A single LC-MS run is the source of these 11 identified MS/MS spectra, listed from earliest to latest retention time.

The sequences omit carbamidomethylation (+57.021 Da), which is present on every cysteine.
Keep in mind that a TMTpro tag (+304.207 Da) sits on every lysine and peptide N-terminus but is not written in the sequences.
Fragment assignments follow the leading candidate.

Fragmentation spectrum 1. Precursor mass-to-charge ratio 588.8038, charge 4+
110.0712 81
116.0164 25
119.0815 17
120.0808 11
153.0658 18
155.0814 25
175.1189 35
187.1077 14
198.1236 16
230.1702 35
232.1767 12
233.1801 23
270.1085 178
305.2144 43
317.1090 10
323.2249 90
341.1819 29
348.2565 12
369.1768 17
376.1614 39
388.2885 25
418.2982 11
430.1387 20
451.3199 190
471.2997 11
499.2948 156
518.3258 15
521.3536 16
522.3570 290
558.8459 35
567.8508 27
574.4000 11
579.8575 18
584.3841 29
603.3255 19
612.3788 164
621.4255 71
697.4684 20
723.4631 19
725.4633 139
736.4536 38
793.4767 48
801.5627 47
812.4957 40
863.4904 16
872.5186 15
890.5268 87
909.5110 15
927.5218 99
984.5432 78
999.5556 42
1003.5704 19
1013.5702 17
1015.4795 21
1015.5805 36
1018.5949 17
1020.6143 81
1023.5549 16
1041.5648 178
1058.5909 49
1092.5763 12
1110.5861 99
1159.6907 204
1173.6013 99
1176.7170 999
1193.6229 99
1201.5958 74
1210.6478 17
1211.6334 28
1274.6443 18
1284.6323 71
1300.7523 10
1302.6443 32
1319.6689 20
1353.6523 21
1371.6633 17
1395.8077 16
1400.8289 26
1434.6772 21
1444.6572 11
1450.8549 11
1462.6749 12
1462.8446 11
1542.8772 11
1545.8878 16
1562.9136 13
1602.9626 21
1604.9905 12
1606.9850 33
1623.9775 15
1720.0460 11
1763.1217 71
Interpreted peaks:
y1 +K 451.3199
y2 +A 522.3570
y3 +V 621.4255
y4 +D 736.4536
y5 +G 793.4767
y6 +P 890.5268
b2 +GH 499.2948
b3 +I 612.3788
b4 +I 725.4633
b5 +S 812.4957
b6 +D 927.5218
b7 +G 984.5432
b8 +G 1041.5648
b9 +C 1201.5958
b10 +T 1302.6443
b11 +C 1462.6749
y6-H2O 872.5186
b6-H2O 909.5110
b8-H2O 1023.5549
b10-H2O 1284.6323
b11-H2O 1444.6572
a2 471.2997
a3 584.3841
a4 697.4684
a8 1013.5702
a9 1173.6013
a10 1274.6443
a11 1434.6772
internal-PGD 270.1085
internal-SDGG 317.1090
internal-PGDV 369.1768
internal-CPGD 430.1387
H immonium 110.0712
tag ion 305.2144
Peptide matches:
#1 GHIISDGGCTCPGDVAK | 99%

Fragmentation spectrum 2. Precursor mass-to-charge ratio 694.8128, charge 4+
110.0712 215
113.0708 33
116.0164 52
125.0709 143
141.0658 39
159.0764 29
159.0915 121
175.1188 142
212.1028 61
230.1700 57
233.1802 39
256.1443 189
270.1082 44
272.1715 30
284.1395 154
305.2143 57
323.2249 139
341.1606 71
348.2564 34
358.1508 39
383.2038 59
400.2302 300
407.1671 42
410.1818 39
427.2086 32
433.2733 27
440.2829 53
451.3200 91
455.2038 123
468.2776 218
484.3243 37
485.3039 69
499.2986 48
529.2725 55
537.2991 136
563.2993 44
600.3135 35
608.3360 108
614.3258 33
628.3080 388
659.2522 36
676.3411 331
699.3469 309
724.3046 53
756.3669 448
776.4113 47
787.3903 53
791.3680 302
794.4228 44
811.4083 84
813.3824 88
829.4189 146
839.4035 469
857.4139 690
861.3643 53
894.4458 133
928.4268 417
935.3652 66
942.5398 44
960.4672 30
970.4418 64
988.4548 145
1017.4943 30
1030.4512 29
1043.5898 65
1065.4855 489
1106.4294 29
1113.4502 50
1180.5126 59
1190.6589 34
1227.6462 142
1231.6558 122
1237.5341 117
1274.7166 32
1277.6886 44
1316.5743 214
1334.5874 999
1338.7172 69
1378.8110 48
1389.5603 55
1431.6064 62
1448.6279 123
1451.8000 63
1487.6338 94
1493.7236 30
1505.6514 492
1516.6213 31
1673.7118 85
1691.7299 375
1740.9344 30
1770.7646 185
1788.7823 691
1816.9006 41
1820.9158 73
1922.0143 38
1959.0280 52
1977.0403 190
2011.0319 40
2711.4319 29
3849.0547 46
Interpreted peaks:
y1 +R 175.1188
y3 +PQ 400.2302
y4 +E 529.2725
y5 +F 676.3411
y6 +D 791.3680
y7 +H 928.4268
y8 +H 1065.4855
y9 +D 1180.5126
y10 +G 1237.5341
y11 +P 1334.5874
y12 +N 1448.6279
y13 +G 1505.6514
y14 +W 1691.7299
y15 +P 1788.7823
b1 +Y 468.2776
b2 +C 628.3080
b3 +A 699.3469
b4 +G 756.3669
b5 +T 857.4139
b6 +M 988.4548
y3-NH3 383.2038
y11-H2O 1316.5743
y12-NH3 1431.6064
y13-H2O 1487.6338
y14-H2O 1673.7118
y15-H2O 1770.7646
y18-H2O^2 1030.4512
b5-H2O 839.4035
b6-H2O 970.4418
a1 440.2829
a2 600.3135
a5 829.4189
internal-GT-H2O 141.0658
internal-GT 159.0764
internal-NP 212.1028
internal-PW-CO 256.1443
internal-PGD 270.1082
internal-PW 284.1395
internal-PWG 341.1606
internal-WGN 358.1508
internal-PGDH 407.1671
internal-PWGN 455.2038
internal-PGDHHD 659.2522
H immonium 110.0712
W immonium 159.0915
tag ion 305.2143
Peptide matches:
#1 YCAGTMPWGNPGDHHDFEPQR | 99%

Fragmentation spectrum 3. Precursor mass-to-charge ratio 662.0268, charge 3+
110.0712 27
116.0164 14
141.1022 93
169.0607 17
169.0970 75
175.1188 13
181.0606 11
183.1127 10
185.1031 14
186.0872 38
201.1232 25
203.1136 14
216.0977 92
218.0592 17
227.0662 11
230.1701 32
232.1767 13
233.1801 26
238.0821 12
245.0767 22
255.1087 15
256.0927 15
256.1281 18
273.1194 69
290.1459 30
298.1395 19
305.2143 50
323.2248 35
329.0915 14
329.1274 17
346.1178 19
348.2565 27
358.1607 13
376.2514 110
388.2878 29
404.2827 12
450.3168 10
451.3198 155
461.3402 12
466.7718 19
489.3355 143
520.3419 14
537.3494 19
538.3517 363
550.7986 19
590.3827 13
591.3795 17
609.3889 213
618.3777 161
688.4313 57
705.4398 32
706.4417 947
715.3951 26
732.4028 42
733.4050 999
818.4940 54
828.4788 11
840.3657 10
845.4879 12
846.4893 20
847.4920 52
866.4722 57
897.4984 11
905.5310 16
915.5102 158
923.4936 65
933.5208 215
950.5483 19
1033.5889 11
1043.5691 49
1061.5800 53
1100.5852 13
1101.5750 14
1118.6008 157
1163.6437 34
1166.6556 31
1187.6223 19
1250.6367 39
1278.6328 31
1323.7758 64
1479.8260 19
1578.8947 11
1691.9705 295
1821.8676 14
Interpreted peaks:
y1 +K 451.3198
y2 +S 538.3517
y3 +A 609.3889
y4 +P 706.4417
y5 +C 866.4722
y6 +G 923.4936
b1 +A 376.2514
b2 +I 489.3355
b3 +E 618.3777
b4 +D 733.4050
b5 +I 846.4893
b6 +S 933.5208
b7 +Q 1061.5800
b8 +G 1118.6008
b9 +C 1278.6328
y2-H2O 520.3419
y3-H2O 591.3795
y4-H2O 688.4313
b4-H2O 715.3951
b5-H2O 828.4788
b6-H2O 915.5102
b7-H2O 1043.5691
b8-H2O 1100.5852
b8-NH3 1101.5750
a1 348.2565
a2 461.3402
a3 590.3827
a5 818.4940
a6 905.5310
a7 1033.5889
a9 1250.6367
internal-PA-CO 141.1022
internal-PA 169.0970
internal-IS-H2O 183.1127
internal-QG 186.0872
internal-IS 201.1232
internal-SQ 216.0977
internal-GC 218.0592
internal-ED-H2O 227.0662
internal-ED 245.0767
internal-SQG-H2O 255.1087
internal-PAS 256.1281
internal-SQG 273.1194
internal-CPA 329.1274
internal-QGC 346.1178
internal-IED 358.1607
tag ion 305.2143
Peptide matches:
#1 AIEDISQGCPASK | 99%

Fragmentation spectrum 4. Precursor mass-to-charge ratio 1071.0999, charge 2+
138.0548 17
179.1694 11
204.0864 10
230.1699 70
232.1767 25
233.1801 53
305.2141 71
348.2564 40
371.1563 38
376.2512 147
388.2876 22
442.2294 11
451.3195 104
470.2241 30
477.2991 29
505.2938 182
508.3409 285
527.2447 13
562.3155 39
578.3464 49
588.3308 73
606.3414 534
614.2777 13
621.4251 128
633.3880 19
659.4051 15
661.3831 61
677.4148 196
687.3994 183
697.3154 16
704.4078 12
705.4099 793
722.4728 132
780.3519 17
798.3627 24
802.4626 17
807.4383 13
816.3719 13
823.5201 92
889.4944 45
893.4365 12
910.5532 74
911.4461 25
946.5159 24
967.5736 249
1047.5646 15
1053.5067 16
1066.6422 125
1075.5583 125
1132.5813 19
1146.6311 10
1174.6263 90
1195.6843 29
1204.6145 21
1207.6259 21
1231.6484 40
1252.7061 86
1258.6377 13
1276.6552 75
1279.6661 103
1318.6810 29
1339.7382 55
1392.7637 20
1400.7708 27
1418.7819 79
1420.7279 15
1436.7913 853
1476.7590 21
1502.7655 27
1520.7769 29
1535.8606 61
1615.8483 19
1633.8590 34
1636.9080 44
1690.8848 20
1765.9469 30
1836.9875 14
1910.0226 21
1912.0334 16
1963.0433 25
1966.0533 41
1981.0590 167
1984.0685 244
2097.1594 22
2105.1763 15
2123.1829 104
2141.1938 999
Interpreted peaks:
y1 +K 451.3195
y2 +G 508.3409
y3 +L 621.4251
y4 +T 722.4728
y5 +T 823.5201
y6 +S 910.5532
y7 +G 967.5736
y8 +V 1066.6422
y9 +E 1195.6843
y10 +G 1252.7061
y11 +S 1339.7382
y12 +P 1436.7913
y13 +V 1535.8606
y14 +T 1636.9080
y15 +E 1765.9469
b1 +A 376.2512
b2 +E 505.2938
b3 +T 606.3414
b4 +V 705.4099
b5 +P 802.4626
b6 +S 889.4944
b7 +G 946.5159
b8 +E 1075.5583
b9 +V 1174.6263
b10 +G 1231.6484
b11 +S 1318.6810
b13 +TT 1520.7769
b14 +L 1633.8590
b15 +G 1690.8848
y12-H2O 1418.7819
b3-H2O 588.3308
b4-H2O 687.3994
b13-H2O 1502.7655
b14-H2O 1615.8483
a1 348.2564
a2 477.2991
a3 578.3464
a4 677.4148
a8 1047.5646
a9 1146.6311
p 2141.1938
internal-PSGE 371.1563
internal-PSGEV 470.2241
internal-PSGEVG 527.2447
tag ion 305.2141
Peptide matches:
#1 AETVPSGEVGSTTLGK | 99%

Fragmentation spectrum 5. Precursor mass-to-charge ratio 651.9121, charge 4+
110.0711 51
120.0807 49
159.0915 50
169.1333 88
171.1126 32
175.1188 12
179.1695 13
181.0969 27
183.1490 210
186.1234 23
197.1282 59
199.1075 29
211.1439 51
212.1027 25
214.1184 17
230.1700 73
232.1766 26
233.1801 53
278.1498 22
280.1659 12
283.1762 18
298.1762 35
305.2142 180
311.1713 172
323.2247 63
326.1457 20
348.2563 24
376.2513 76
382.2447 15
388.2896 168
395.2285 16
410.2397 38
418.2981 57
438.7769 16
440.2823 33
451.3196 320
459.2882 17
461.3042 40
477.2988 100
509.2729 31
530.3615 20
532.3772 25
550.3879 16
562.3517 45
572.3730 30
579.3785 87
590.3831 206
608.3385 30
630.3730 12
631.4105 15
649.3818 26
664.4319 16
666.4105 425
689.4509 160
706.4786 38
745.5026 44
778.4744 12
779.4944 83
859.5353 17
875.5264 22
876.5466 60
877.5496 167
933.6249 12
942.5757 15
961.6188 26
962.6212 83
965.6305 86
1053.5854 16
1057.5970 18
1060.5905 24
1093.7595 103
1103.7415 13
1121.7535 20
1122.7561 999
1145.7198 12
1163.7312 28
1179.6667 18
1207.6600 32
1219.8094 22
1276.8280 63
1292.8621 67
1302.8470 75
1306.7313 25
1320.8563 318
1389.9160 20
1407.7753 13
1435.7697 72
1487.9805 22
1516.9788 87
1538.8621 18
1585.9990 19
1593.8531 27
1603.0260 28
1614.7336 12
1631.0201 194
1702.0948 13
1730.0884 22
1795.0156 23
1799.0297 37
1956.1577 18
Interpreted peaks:
y1 +K 451.3196
y2 +Q 579.3785
y3 +S 666.4105
y4 +I 779.4944
y5 +P 876.5466
y5^2 438.7769
b1 +A 376.2513
b2 +T 477.2988
b3 +L 590.3831
b4 +V 689.4509
b5 +K 1121.7535
y2-NH3 562.3517
y3-NH3 649.3818
b2-H2O 459.2882
b3-H2O 572.3730
b5-H2O 1103.7415
a1 348.2563
a5 1093.7595
internal-TPV-H2O 280.1659
internal-TPV 298.1762
internal-PVN 311.1713
internal-PTPV 395.2285
internal-PVNV 410.2397
internal-PTPVN 509.2729
internal-PTPVNV 608.3385
internal-KPT 631.4105
tag ion 305.2142
Peptide matches:
#1 ATLVKPTPVNVPISQK | 99%

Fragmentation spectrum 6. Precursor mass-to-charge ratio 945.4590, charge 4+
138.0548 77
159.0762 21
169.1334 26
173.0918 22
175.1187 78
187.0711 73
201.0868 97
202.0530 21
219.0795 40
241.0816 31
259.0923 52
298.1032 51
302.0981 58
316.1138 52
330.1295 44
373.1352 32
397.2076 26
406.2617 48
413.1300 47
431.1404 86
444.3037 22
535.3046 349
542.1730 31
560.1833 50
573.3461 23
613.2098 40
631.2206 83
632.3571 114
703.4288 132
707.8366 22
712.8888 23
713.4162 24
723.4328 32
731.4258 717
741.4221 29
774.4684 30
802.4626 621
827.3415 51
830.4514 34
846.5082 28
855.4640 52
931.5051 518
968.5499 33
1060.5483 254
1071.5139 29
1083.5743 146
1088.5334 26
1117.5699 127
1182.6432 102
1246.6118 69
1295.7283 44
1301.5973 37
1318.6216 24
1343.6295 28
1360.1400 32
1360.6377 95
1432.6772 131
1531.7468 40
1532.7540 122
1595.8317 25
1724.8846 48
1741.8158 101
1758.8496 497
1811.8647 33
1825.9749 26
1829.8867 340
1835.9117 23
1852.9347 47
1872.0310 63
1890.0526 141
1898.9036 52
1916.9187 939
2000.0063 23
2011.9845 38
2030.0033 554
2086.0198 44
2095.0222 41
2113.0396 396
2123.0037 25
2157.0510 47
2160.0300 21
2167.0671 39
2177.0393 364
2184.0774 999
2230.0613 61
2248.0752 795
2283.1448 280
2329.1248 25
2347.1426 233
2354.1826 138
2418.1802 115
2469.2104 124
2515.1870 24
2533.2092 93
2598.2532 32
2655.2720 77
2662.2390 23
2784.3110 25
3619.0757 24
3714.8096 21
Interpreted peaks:
y1 +R 175.1187
y3 +LR 444.3037
y4 +E 573.3461
y6 +QE 830.4514
y8 +EE 1088.5334
y10 +TE 1318.6216
y12 +TL 1532.7540
y14 +PE 1758.8496
y15 +A 1829.8867
y16 +S 1916.9187
y17 +L 2030.0033
y18 +M[Oxidation] 2177.0393
y19 +A 2248.0752
y20 +V 2347.1426
y21 +A 2418.1802
y22 +D 2533.2092
y23 +E 2662.2390
y24^2 +G 1360.1400
b1 +T 406.2617
b2 +E 535.3046
b3 +P 632.3571
b4 +V 731.4258
b5 +A 802.4626
b6 +E 931.5051
b7 +E 1060.5483
b8 +G 1117.5699
b9 +E 1246.6118
b11 +DA 1432.6772
b12 +V 1531.7468
y8-NH3 1071.5139
y10-NH3 1301.5973
y11-NH3^2 707.8366
y14-NH3 1741.8158
y15-H2O 1811.8647
y16-H2O 1898.9036
y17-H2O 2011.9845
y18-CH4SO 2113.0396
y18-NH3 2160.0300
y19-CH4SO 2184.0774
y19-H2O 2230.0613
y20-CH4SO 2283.1448
y20-H2O 2329.1248
y21-CH4SO 2354.1826
y22-CH4SO 2469.2104
y22-H2O 2515.1870
y23-CH4SO 2598.2532
y24-CH4SO 2655.2720
y25-CH4SO 2784.3110
b4-H2O 713.4162
b10-H2O 1343.6295
a4 703.4288
a5 774.4684
internal-SA 159.0762
internal-AE-CO 173.0918
internal-EG 187.0711
internal-AE 201.0868
internal-AM[Oxidation] 219.0795
internal-EE-H2O 241.0816
internal-EE 259.0923
internal-EEG-H2O 298.1032
internal-GED 302.0981
internal-EEG 316.1138
internal-AEE 330.1295
internal-GEDA 373.1352
internal-EPVA 397.2076
internal-EGED 431.1404
y24^2+i 1360.6377
Peptide matches:
#1 TEPVAEEGEDAVAM[Oxidation]LSAPETLTEEEQEELRR | 99%

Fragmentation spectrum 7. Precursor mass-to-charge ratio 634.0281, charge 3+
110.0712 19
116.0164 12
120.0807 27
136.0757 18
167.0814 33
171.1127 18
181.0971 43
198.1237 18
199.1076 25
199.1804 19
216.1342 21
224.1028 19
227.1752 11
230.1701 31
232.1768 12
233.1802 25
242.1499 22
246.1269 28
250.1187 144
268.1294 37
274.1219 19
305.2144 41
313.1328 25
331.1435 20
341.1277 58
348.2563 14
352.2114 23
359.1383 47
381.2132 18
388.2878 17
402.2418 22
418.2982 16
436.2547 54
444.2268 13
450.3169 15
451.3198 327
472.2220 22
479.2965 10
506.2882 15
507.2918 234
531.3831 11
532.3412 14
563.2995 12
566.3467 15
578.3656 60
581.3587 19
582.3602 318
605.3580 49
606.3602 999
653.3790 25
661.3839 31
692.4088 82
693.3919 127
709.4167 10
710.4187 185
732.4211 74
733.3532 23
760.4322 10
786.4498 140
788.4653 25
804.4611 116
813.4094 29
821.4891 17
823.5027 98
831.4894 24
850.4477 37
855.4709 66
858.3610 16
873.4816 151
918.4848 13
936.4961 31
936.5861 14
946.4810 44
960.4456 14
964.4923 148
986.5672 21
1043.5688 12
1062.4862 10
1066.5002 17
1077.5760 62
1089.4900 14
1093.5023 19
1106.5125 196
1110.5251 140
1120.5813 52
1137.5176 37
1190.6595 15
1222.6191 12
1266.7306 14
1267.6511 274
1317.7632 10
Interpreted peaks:
y1 +K 451.3198
y2 +M 582.3602
y3 +Q 710.4187
y4 +L 823.5027
y5 +L 936.5861
b1 +M 436.2547
b2 +A 507.2918
b3 +V 606.3602
b5 +PT 804.4611
b6 +C 964.4923
b7 +L 1077.5760
b8 +L 1190.6595
y3-H2O 692.4088
y3-NH3 693.3919
b5-H2O 786.4498
b6-H2O 946.4810
a2 479.2965
a3 578.3656
a6 936.4961
internal-AV 171.1127
internal-PT-H2O 181.0971
internal-PT 199.1076
internal-LL-CO 199.1804
internal-LL 227.1752
internal-LQ 242.1499
internal-CL-CO 246.1269
internal-CL 274.1219
internal-PTC-H2O 341.1277
internal-PTC 359.1383
internal-PTCL 472.2220
tag ion 305.2144
Peptide matches:
#1 MAVPTCLLQMK | 99%

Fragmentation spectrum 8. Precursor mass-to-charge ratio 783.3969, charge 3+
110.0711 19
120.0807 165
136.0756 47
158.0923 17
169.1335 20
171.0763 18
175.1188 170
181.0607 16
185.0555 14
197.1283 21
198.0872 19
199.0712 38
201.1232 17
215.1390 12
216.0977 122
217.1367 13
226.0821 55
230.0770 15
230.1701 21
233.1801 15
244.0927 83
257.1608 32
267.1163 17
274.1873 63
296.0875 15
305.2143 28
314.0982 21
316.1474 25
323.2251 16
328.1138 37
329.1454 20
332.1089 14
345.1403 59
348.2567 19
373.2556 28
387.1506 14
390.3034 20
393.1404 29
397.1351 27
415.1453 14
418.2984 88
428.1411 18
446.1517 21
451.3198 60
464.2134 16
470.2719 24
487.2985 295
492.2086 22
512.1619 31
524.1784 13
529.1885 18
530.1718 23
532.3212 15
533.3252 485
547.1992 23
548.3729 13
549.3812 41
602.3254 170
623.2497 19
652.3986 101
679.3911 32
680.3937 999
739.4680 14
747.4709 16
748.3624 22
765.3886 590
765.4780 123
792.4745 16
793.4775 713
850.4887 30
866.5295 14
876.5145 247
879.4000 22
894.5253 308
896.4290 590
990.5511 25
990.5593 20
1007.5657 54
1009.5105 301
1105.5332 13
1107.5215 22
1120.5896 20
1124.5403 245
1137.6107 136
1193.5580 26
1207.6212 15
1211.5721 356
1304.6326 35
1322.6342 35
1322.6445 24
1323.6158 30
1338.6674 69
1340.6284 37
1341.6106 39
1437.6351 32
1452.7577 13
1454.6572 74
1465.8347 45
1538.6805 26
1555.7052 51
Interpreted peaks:
y1 +R 175.1188
y2 +V 274.1873
y3 +V 373.2556
y4 +N 487.2985
y5 +D 602.3254
y6 +Y 765.3886
y7 +M 896.4290
y8 +L 1009.5105
y9 +D 1124.5403
y10 +S 1211.5721
y12 +NE 1454.6572
y13 +T 1555.7052
b1 +L 418.2984
b2 +D 533.3252
b3 +F 680.3937
b4 +I 793.4775
b5 +T 894.5253
b7 +NE 1137.6107
b10 +SDL 1452.7577
y1-NH3 158.0923
y2-NH3 257.1608
y4-NH3 470.2719
y6-NH3 748.3624
y7-NH3 879.4000
y9-NH3 1107.5215
y10-H2O 1193.5580
y12-NH3 1437.6351
y13-NH3 1538.6805
b5-H2O 876.5145
b6-H2O 990.5593
b7-NH3 1120.5896
b8-NH3 1207.6212
b9-NH3 1322.6445
a1 390.3034
a3 652.3986
a4 765.4780
a5 866.5295
internal-IT-H2O 197.1283
internal-TN-H2O 198.0872
internal-IT 215.1390
internal-TN 216.0977
internal-NE-H2O 226.0821
internal-DN 230.0770
internal-NE 244.0927
internal-ESD-H2O 314.0982
internal-SDL 316.1474
internal-DNV 329.1454
internal-ESD 332.1089
internal-TNE 345.1403
internal-YDN 393.1404
internal-NESD 446.1517
internal-YDNV 492.2086
internal-MYDN 524.1784
F immonium 120.0807
Y immonium 136.0756
tag ion 305.2143
Peptide matches:
#1 LDFITNESDLMYDNVVR | 99%

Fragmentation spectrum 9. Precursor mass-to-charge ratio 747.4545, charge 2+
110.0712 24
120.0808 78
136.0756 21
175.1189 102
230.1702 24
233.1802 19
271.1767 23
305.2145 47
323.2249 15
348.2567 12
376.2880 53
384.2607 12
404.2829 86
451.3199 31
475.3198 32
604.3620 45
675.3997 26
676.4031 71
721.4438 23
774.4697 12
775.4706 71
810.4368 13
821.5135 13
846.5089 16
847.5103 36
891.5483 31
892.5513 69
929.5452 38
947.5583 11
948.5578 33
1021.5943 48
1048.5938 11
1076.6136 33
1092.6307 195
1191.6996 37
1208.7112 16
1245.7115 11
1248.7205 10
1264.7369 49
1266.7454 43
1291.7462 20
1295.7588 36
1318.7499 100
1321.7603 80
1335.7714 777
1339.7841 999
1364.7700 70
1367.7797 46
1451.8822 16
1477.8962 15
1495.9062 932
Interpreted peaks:
y1 +R 175.1189
b1 +V 404.2829
b2 +A 475.3198
b3 +E 604.3620
b4 +A 675.3997
b5 +V 774.4697
y2-NH3 271.1767
y3-NH3 384.2607
a1 376.2880
F immonium 120.0808
tag ion 305.2145
Peptide matches:
#1 VAEAVATFLIR | 90%

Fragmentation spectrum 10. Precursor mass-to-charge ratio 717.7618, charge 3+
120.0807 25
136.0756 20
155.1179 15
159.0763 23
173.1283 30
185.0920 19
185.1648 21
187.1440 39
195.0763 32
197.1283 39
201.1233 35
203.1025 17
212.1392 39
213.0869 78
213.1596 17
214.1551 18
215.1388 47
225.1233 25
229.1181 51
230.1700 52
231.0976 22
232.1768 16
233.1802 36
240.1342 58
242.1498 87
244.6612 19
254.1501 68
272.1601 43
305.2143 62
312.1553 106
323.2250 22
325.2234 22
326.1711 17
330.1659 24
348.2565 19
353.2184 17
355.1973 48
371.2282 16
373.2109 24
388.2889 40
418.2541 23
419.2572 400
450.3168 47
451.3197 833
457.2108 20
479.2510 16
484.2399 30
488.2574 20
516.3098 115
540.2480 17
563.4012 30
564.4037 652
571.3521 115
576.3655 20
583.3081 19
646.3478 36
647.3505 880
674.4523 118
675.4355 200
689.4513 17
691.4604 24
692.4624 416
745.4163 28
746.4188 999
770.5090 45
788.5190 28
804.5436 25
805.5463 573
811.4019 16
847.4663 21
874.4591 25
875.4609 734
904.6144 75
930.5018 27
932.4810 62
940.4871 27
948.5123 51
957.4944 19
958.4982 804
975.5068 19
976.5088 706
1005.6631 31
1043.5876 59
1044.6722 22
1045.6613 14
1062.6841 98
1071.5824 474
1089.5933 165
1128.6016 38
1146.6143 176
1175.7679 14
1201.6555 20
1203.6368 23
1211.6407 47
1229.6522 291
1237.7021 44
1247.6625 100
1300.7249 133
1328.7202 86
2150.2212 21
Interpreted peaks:
y1 +K 451.3197
y2 +L 564.4037
y3 +Q 692.4624
y4 +L 805.5463
y5 +V 904.6144
y6 +T 1005.6631
y7 +G 1062.6841
y8 +L 1175.7679
b1 +N 419.2572
b2 +P 516.3098
b3 +M 647.3505
b4 +V 746.4188
b5 +E 875.4609
b6 +T 976.5088
b7 +L 1089.5933
b8 +G 1146.6143
b9 +T 1247.6625
y3-H2O 674.4523
y3-NH3 675.4355
y4-NH3 788.5190
y7-H2O 1044.6722
y7-NH3 1045.6613
b6-H2O 958.4982
b7-H2O 1071.5824
b8-H2O 1128.6016
b9-H2O 1229.6522
b10-H2O 1328.7202
a5 847.4663
a6 948.5123
internal-GT 159.0763
internal-TV-CO 173.1283
internal-VL-CO 185.1648
internal-TL-CO 187.1440
internal-TL-H2O 197.1283
internal-TV 201.1233
internal-ET-CO 203.1025
internal-ET-H2O 213.0869
internal-VL 213.1596
internal-LQ-CO 214.1551
internal-TL 215.1388
internal-VE 229.1181
internal-ET 231.0976
internal-LQ 242.1498
internal-TLG-H2O 254.1501
internal-TLG 272.1601
internal-VET-H2O 312.1553
internal-VET 330.1659
internal-LGTV 371.2282
internal-TLGT 373.2109
internal-PMVE 457.2108
tag ion 305.2143
Peptide matches:
#1 NPMVETLGTVLQLK | 99%

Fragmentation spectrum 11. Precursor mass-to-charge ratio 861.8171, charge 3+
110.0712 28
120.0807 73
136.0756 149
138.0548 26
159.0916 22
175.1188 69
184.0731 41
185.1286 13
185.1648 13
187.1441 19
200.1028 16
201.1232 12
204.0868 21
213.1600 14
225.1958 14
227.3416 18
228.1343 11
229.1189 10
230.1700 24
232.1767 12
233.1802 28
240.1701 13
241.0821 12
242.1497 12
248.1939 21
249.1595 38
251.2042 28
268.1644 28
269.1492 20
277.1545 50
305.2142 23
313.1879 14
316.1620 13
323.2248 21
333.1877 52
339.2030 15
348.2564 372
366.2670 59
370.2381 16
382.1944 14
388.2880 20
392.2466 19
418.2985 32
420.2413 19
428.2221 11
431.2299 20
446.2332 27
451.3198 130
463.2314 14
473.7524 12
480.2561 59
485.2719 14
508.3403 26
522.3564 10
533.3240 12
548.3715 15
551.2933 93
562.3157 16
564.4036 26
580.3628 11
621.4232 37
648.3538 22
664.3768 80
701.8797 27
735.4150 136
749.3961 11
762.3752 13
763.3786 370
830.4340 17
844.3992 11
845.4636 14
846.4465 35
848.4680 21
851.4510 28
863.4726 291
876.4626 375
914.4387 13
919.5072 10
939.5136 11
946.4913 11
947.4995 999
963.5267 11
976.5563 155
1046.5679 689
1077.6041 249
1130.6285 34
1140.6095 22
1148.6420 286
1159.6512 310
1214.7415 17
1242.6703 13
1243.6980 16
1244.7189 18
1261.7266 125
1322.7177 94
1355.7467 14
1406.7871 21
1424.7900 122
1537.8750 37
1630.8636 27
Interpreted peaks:
y1 +R 175.1188
y3 +GT 333.1877
y4 +F 480.2561
y5 +A 551.2933
y6 +I 664.3768
y7 +A 735.4150
y8 +Q 863.4726
y9 +I 976.5563
y10 +T 1077.6041
y11 +A 1148.6420
y12 +L 1261.7266
y13 +Y 1424.7900
y14 +L 1537.8750
b1 +D 420.2413
b2 +L 533.3240
b3 +D 648.3538
b4 +D 763.3786
b5 +L 876.4626
b6 +A 947.4995
b7 +V 1046.5679
b8 +L 1159.6512
b9 +Y 1322.7177
y3-NH3 316.1620
y4-NH3 463.2314
y8-H2O 845.4636
y8-NH3 846.4465
y11-H2O 1130.6285
y13-H2O 1406.7871
a1 392.2466
a5 848.4680
a6 919.5072
internal-LA 185.1286
internal-VL-CO 185.1648
internal-QA 200.1028
internal-LD-CO 201.1232
internal-VL 213.1600
internal-LD 229.1189
internal-IQ 242.1497
internal-LY-CO 249.1595
internal-LY 277.1545
internal-IQA 313.1879
F immonium 120.0807
Y immonium 136.0756
tag ion 305.2142
Peptide matches:
#1 DLDDLAVLYLATIQAIAFGTR | 99%

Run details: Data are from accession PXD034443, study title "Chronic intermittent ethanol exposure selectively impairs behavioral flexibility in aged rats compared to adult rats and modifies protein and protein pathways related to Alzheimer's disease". Source organism: Rattus norvegicus. The proteins had been digested by trypsin. The instrument was Q Exactive HF.